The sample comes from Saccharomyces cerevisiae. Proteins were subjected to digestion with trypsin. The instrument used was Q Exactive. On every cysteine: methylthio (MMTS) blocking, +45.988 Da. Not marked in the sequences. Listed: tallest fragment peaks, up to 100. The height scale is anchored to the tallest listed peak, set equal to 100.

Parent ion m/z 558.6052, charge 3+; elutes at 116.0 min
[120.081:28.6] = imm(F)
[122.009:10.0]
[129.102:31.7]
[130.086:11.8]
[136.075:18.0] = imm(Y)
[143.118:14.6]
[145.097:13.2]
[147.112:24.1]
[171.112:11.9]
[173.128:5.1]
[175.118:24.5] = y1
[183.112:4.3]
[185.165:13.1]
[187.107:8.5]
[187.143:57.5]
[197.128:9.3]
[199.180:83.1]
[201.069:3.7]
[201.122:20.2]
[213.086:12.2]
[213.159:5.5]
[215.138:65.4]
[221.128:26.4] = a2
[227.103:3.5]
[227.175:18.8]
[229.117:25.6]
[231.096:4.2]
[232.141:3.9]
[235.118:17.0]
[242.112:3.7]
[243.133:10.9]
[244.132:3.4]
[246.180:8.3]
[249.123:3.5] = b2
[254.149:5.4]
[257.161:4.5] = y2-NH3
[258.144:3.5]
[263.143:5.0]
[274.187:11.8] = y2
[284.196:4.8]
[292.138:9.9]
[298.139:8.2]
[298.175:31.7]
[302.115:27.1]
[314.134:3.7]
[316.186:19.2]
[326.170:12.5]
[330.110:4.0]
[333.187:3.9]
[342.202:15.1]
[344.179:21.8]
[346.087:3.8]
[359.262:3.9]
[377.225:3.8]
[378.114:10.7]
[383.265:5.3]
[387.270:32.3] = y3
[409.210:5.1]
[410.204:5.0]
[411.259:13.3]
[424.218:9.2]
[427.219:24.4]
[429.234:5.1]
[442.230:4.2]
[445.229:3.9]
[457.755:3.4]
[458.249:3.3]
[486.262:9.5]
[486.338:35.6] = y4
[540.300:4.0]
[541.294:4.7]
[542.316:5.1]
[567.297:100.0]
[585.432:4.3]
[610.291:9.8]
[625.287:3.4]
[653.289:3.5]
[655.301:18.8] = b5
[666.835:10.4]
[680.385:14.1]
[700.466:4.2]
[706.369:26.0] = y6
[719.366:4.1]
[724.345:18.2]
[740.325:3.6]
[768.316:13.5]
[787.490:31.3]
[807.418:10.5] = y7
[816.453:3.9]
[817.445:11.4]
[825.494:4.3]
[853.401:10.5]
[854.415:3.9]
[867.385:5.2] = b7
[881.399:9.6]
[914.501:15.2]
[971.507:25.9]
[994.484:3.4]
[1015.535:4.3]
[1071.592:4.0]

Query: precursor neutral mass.
1672.794 Da, where the mass equals 3 times (m/z − 1.00728).

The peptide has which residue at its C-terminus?
Residue: arginine (R).

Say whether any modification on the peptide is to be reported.
No, nothing to report.

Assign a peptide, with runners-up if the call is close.
TFKDYPDTCAVIVR
Posterior probability: 99%

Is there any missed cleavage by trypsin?
Missed after K3; count 1.

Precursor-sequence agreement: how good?
The m/z should be 558.6057 in theory, so the error is -0.9 ppm.

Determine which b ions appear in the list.
b2, b5 and b7.

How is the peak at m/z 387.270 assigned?
The peak at m/z 387.270 is the ion y3, which here means the last 3 residues (IVR), charge 1+.